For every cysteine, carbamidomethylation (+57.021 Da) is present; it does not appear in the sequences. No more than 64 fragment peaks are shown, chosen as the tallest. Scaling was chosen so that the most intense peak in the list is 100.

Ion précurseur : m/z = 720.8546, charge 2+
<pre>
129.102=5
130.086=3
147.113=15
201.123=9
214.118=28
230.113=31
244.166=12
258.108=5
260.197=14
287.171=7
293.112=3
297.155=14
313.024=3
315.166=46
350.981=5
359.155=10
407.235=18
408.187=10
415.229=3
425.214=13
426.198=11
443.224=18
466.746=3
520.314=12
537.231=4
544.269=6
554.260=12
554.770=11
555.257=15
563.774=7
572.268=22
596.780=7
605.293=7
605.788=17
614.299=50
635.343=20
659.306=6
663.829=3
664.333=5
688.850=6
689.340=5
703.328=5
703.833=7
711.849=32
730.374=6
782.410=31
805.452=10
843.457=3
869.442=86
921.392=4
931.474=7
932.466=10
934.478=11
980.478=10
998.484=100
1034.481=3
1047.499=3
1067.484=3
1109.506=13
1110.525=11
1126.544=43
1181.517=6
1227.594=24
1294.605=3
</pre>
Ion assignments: {"147.11": "y1", "260.20": "y2", "407.24": "y3", "520.31": "y4", "635.34": "y5", "782.41": "y6", "869.44": "y7", "998.48": "y8", "1126.54": "y9", "563.77": "y9++", "1227.59": "y10", "614.30": "y10++", "663.83": "y11++", "214.12": "b3", "315.17": "b4", "443.22": "b5", "572.27": "b6", "921.39": "b9", "1034.48": "b10", "1181.52": "b11", "1294.61": "b12", "129.10": "y1-H2O", "130.09": "y1-NH3", "980.48": "y8-H2O", "554.77": "y9-H2O++", "555.26": "y9-NH3++", "605.29": "y10-H2O++", "605.79": "y10-NH3++", "297.16": "b4-H2O", "425.21": "b5-H2O", "426.20": "b5-NH3", "554.26": "b6-H2O", "287.17": "a4", "415.23": "a5", "544.27": "a6", "711.85": "precursor-H2O++", "201.12": "int(VT)", "230.11": "int(TQ)", "258.11": "int(QE)", "359.16": "int(TQE)"}
Putative IDs:
1) GGVTQESFDLM[+15.9949]IK	99%
Error: -1.4 ppm; Intensity explained: 83%; Backbone bonds with an ion: 11 of 12; Source protein: Geminin (GMNN, O75496); Protein positions: 79-91; Taxon: Homo sapiens; Observed mass: 1439.695 Da; Order not shown by the fragments: none

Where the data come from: Taxonomy: Homo sapiens. Peptides were fragmented with HCD.